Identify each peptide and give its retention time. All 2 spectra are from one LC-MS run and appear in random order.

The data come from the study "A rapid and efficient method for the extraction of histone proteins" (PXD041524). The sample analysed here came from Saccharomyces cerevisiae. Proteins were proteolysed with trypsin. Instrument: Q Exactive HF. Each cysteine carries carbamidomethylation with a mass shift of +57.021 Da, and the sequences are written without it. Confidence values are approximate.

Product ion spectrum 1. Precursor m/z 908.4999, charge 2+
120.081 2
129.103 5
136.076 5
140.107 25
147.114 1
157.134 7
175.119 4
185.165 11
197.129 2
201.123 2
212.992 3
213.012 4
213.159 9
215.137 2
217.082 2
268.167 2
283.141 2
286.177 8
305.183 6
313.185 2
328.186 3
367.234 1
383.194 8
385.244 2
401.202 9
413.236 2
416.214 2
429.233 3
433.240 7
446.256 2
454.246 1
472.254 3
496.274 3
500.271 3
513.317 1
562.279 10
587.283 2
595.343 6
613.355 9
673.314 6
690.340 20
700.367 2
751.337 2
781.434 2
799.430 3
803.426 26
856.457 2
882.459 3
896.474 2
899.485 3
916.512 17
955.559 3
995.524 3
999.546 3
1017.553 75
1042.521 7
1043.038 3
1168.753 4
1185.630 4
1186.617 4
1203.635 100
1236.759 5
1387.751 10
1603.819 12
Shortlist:
1. VLDTK[+56.0262]WTLLQEQGTK, 90%
What each peak is: 129.103 [y1-18], 147.114 [y1], 185.165 [a2], 197.129 [int TL-18], 213.159 [b2], 215.137 [int TL], 217.082 [int DT], 268.167 [int TK[+56.0262]-18], 286.177 [int TK[+56.0262]], 305.183 [y3], 328.186 [b3], 383.194 [int DTK[+56.0262]-18], 401.202 [int DTK[+56.0262]], 416.214 [y4-17], 429.233 [b4], 433.240 [y4], 454.246 [int TK[+56.0262]W-18], 472.254 [int TK[+56.0262]W], 500.271 [y9-18^2], 562.279 [y5], 587.283 [int DTK[+56.0262]W], 595.343 [b5-18], 613.355 [b5], 673.314 [y6-17], 690.340 [y6], 781.434 [b6-18], 799.430 [b6], 803.426 [y7], 882.459 [b7-18], 899.485 [parent-18^2], 916.512 [y8], 999.546 [y9-18], 1017.553 [y9], 1185.630 [y10-18], 1186.617 [y10-17], 1203.635 [y10], 1387.751 [y11], 1603.819 [y13]
Recorded at 58.8 min

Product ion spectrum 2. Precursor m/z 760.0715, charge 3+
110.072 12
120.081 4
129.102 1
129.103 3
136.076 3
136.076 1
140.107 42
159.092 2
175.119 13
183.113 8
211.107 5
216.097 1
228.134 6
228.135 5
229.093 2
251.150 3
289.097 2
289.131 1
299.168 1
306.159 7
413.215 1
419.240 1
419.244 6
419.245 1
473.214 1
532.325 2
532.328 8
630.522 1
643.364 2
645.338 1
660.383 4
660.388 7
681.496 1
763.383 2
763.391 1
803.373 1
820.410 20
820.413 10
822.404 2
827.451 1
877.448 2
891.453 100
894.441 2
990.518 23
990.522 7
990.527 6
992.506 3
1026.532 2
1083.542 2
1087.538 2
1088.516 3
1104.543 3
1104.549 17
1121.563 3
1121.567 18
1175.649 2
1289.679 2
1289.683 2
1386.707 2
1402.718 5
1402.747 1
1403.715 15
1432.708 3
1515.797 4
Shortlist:
1. LNNNGIHINNK[+56.0262]VACQLIMR, 90%
What each peak is: 110.072 [immonium H], 175.119 [y1], 211.107 [b2-17], 228.134 [b2], 229.093 [int NN], 251.150 [int IH], 289.097 [int CQ], 289.131 [y2-17], 306.159 [y2], 413.215 [int NNK[+56.0262]], 419.244 [y3], 473.214 [int ACQL], 532.328 [y4], 643.364 [y5-17], 660.388 [y5], 763.383 [b7], 820.413 [y6], 891.453 [y7], 990.518 [b9], 990.522 [y8], 1087.538 [b10-17], 1104.549 [b10], 1402.718 [y11], 1515.797 [y12]
Recorded at 53.0 min